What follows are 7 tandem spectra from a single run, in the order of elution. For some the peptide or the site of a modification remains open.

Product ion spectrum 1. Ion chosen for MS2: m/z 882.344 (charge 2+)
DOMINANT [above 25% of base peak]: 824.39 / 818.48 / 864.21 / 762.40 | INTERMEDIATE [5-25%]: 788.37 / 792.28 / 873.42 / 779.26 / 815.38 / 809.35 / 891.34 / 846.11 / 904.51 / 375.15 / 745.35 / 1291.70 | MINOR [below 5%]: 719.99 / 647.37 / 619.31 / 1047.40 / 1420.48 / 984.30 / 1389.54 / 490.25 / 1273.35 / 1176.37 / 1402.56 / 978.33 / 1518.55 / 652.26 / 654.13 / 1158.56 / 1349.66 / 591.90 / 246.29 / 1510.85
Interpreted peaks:
246.29: y2+
375.15: y3+
490.25: y4+
619.31: y5+
647.37: b5+
762.40: b6+
891.34: b7+
1389.54: b11+
1518.55: b12+
904.51: y8-H3PO4+
984.30: y8-H2O+
1349.66: y13-H3PO4+
745.35: b6-NH3+
1047.40: b9-H3PO4+
1176.37: b10-H3PO4+
1291.70: b11-H3PO4+
1420.48: b12-H3PO4+
Proposed peptide: (+229.16)-SGSGEDESS(+79.97)EDEAR (confidence 90%); else (+229.16)-SGSGEDES(+79.97)SEDEAR (confidence 5%)
The doubt is over which residue is modified.

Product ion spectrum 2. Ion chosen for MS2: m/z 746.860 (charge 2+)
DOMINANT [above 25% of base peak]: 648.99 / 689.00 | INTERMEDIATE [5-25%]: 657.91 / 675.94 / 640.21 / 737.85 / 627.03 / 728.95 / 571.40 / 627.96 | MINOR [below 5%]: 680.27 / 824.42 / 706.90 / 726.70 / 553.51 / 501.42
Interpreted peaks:
640.21: y6-H3PO4+
501.42: b3-H3PO4+
824.42: b5-H3PO4+
737.85: precursor-H2O++
Proposed peptide: (+229.16)-TTS(+79.97)RS(+79.97)PVLSR (confidence 50%); else (+229.16)-TT(+79.97)SRS(+79.97)PVLSR (confidence 15%); else (+229.16)-T(+79.97)TSRS(+79.97)PVLSR (confidence 15%)
The doubt is over which residue is modified.

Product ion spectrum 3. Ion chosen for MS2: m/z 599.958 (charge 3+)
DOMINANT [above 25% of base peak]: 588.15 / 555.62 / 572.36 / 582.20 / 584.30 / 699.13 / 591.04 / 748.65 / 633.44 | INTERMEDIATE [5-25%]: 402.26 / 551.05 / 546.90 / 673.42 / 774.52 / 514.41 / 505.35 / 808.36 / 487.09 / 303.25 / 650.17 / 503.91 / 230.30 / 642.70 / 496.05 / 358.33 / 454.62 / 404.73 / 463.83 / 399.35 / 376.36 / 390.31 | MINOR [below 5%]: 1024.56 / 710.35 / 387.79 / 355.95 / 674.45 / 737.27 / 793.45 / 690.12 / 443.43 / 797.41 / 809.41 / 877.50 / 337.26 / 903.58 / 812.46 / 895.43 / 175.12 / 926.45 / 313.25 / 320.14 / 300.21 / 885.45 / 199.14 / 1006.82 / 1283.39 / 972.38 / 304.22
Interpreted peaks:
175.12: y1+
303.25: y2+
402.26: y3+
572.36: y5+
673.42: y6+
337.26: y6++
774.52: y7+
387.79: y7++
903.58: y8+
496.05: y9++
358.33: b1+
737.27: b4+
808.36: b5+
404.73: b5++
895.43: b6+
1024.56: b7+
699.13: b11++
748.65: b12++
812.46: b13++
443.43: y8-H2O++
710.35: b5-H3PO4+
797.41: b6-H3PO4+
926.45: b7-H3PO4+
463.83: b7-H3PO4++
503.91: b7-H2O++
514.41: b8-H3PO4++
633.44: b10-H2O++
650.17: b11-H3PO4++
487.09: y9-H2O++ or y9-NH3++
674.45: y6+ isotope
809.41: b5+ isotope
Proposed peptide: (+229.16)-QPS(+79.97)DASETTGLVQR (confidence 99%)

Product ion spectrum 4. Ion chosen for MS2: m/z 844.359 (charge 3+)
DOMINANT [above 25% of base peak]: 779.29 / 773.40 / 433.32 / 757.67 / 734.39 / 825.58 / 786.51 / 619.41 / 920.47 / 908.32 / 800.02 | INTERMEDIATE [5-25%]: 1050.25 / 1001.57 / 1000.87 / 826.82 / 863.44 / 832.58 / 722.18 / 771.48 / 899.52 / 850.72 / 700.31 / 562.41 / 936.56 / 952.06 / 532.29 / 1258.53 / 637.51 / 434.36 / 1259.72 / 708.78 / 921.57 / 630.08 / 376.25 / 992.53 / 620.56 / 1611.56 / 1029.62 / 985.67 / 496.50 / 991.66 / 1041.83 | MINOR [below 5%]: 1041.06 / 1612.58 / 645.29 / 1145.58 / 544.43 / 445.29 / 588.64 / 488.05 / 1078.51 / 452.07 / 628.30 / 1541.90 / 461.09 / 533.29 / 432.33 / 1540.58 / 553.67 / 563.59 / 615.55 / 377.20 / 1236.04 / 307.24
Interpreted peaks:
376.25: y1+
433.32: y2+
562.41: y3+
619.41: y4+
734.39: y5+
920.47: y7+
496.50: y8++
553.67: y9++
637.51: y10++
952.06: y15++
445.29: b2+
532.29: b3+
700.31: b5+
1145.58: b8+
1258.53: b9+
630.08: b9++
1540.58: b11+
1611.56: b12+
899.52: b14++
985.67: b16++
1050.25: b17++
1078.51: b18++
544.43: y3-H2O+
628.30: y10-H2O++
645.29: y11-H3PO4++
722.18: b11-H3PO4++
757.67: b12-H3PO4++
850.72: b14-H3PO4++
936.56: b16-H3PO4++
1041.06: b17-H2O++
1029.62: b18-H3PO4++
863.44: y6+ or b6+
908.32: b15-H3PO4++ or y14-NH3++
1000.87: b17-H3PO4++ or y16++
377.20: y1+ isotope
434.36: y2+ isotope
533.29: b3+ isotope
563.59: y3+ isotope
620.56: y4+ isotope
921.57: y7+ isotope
1259.72: b9+ isotope
1612.58: b12+ isotope
Proposed peptide: (+229.16)-TNSPAYS(+79.97)DIS(+79.97)DAGEDGEGK(+229.16) (confidence 45%); else (+229.16)-TNSPAY(+79.97)SDIS(+79.97)DAGEDGEGK(+229.16) (confidence 45%); else (+229.16)-TNS(+79.97)PAYSDIS(+79.97)DAGEDGEGK(+229.16) (confidence 10%)
The doubt is over which residue is modified.

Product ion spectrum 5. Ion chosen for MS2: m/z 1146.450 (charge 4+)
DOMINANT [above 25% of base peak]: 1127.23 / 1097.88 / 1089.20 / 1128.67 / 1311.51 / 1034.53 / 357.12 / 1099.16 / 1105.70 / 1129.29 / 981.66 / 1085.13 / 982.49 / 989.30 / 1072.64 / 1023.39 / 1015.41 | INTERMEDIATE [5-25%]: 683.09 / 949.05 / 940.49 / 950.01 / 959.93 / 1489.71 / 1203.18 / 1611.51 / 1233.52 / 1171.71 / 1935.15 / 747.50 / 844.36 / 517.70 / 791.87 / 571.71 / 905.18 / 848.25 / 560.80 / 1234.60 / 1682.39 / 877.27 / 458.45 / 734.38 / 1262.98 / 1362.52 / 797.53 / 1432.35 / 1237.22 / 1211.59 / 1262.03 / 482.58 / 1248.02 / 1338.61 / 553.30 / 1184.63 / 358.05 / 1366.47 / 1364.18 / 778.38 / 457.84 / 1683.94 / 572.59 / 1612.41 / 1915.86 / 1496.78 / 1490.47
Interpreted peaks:
458.45: y4+
560.80: y9++
683.09: y11++
747.50: y12++
959.93: y15++
1203.18: y19++
1489.71: y24++
1611.51: y26++
734.38: b4+
848.25: b5+
1034.53: b7+
1105.70: b8+
1233.52: b9+
1362.52: b10+
1171.71: b18++
1072.64: y18-H3PO4++
1262.03: y21-H3PO4++
1085.13: y27-H3PO4+++
1496.78: b24-H3PO4++
553.30: b3-H2O+ or b8++
1432.35: y23++ or b23-H3PO4++
1234.60: b9+ isotope
Proposed peptide: (+229.16)-QVNYNDAAQEDQDNQSEYS(+79.97)VGS(+79.97)EEEDEDFDERPEGR (confidence 55%); else (+229.16)-QVNYNDAAQEDQDNQS(+79.97)EYSVGS(+79.97)EEEDEDFDERPEGR (confidence 20%); else (+229.16)-QVNYNDAAQEDQDNQSEY(+79.97)SVGS(+79.97)EEEDEDFDERPEGR (confidence 10%); else (+229.16)-QVNYNDAAQEDQDNQS(+79.97)EYS(+79.97)VGSEEEDEDFDERPEGR (confidence 5%)
The doubt is over which residue is modified.

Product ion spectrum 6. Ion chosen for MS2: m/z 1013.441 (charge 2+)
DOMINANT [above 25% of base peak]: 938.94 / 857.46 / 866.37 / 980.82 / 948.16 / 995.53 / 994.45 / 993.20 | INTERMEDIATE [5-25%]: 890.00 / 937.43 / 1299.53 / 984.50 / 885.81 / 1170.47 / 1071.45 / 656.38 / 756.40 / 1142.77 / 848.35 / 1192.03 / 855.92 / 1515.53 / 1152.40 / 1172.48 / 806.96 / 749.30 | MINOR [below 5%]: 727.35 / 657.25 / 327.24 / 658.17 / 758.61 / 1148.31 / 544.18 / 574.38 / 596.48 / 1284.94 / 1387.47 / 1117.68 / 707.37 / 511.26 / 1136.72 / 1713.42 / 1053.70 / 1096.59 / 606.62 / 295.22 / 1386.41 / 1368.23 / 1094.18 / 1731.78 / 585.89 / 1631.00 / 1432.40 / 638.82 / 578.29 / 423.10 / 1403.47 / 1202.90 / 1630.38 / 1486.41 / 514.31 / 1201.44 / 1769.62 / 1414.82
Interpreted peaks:
295.22: y2+
511.26: y4+
727.35: y6+
984.50: y8+
1071.45: y9+
1172.48: y10+
574.38: b3+
1170.47: b8+
1299.53: b9+
1515.53: b11+
1731.78: b13+
756.40: b5-H3PO4+
857.46: b6-H3PO4+
937.43: b6-H2O+
1152.40: b8-H2O+
Proposed peptide: (+229.16)-SQES(+79.97)LTSQESEDTYL (confidence 95%)

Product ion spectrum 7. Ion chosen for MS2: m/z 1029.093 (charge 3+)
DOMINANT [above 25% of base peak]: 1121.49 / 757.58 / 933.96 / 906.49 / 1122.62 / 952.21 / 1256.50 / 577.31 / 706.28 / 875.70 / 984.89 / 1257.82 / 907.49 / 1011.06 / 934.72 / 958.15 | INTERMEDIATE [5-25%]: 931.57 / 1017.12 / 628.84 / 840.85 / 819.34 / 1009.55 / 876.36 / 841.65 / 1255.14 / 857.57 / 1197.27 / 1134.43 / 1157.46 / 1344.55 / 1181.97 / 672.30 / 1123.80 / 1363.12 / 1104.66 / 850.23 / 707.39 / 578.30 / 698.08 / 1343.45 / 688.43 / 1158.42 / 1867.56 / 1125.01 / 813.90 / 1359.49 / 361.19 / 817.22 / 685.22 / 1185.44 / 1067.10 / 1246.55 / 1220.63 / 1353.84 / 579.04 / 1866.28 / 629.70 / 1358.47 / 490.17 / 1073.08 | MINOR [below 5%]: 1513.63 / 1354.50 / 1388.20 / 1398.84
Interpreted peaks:
361.19: y3+
490.17: y4+
577.31: y5+
706.28: y6+
819.34: y7+
906.49: y8+
1121.49: y10+
1220.63: y11+
685.22: b3+
1157.46: b7+
1256.50: b8+
628.84: b8++
672.30: b9++
1255.14: b19++
1363.12: b21++
1513.63: b11-H3PO4+
840.85: b12-H3PO4++
1134.43: b17++ or y20-H2O++
1181.97: b18-H2O++ or b18-NH3++
578.30: y5+ isotope
707.39: y6+ isotope
907.49: y8+ isotope
1122.62: y10+ isotope
1158.42: b7+ isotope
Proposed peptide: (+229.16)-YYEDLDEVSS(+79.97)TS(+79.97)SVSQSLESEDAR (confidence 30%); else (+229.16)-YYEDLDEVSS(+79.97)TSS(+79.97)VSQSLESEDAR (confidence 15%); else (+229.16)-YYEDLDEVSS(+79.97)T(+79.97)SSVSQSLESEDAR (confidence 15%); else (+229.16)-YYEDLDEVSSTS(+79.97)S(+79.97)VSQSLESEDAR (confidence 15%)
The doubt is over which residue is modified.

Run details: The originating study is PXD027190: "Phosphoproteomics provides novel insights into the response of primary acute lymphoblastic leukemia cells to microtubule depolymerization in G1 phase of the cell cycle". The origin of the sample is Homo sapiens. The sample: strain: ALL-5 primary acute lymphoblastic leukemia cells; material: cells (G1 phase, elutriated); health: acute lymphoblastic leukemia; medium: Iscove's Modified Dulbecco's Medium with supplements; extract: phosphopeptide enriched (TiO2 and Fe-NTA). The proteins were cleaved with trypsin. The spectra were recorded on Orbitrap Fusion Lumos. The fragment scans are low resolution (about ±0.5 m/z).